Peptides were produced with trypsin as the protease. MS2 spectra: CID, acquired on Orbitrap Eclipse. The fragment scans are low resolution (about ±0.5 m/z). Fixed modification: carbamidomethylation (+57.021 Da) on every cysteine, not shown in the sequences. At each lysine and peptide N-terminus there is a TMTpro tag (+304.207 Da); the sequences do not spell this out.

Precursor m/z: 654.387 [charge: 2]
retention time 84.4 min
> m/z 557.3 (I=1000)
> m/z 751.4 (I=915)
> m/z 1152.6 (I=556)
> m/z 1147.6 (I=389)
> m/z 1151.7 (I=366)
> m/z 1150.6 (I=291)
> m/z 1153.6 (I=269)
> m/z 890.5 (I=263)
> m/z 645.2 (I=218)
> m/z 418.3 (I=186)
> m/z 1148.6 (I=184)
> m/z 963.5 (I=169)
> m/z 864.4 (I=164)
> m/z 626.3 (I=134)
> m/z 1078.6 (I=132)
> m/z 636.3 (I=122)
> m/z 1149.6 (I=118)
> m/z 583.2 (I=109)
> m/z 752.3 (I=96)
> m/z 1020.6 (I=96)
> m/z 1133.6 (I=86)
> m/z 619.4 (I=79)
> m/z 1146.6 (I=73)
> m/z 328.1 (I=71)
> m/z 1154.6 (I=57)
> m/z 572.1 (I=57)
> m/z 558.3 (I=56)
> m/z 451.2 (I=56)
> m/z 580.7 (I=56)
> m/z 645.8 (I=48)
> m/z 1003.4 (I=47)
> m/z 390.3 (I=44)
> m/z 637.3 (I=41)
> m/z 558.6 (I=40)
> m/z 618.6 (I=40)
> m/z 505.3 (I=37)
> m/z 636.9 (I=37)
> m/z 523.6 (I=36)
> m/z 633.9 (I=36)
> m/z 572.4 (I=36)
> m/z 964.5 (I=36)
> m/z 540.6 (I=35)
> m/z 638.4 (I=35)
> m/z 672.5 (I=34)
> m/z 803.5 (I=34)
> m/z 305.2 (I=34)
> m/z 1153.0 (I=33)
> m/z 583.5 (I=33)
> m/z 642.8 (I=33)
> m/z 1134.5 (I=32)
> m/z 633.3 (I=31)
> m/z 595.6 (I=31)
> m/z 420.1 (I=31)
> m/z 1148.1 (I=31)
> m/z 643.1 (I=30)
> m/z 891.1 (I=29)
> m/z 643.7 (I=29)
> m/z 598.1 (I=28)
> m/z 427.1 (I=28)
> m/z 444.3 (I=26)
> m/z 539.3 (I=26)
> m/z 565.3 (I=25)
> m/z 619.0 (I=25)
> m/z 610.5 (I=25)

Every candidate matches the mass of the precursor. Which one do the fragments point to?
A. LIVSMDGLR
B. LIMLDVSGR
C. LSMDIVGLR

Select C (LSMDIVGLR). Matched fragment ions of the b and y series: 5 for A, 3 for B and 13 for C.

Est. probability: 99%
Annotated peaks:
557.3 → y5
751.4 → b4
890.5 → y8
645.2 → precursor-H2O++
418.3 → b1
963.5 → b6
864.4 → b5
636.3 → b3
752.3 → b4 isotope
1020.6 → b7
1133.6 → b8
558.3 → y5 isotope
390.3 → a1
505.3 → b2
964.5 → b6 isotope
672.5 → y6
803.5 → y7
1134.5 → b8 isotope
444.3 → y4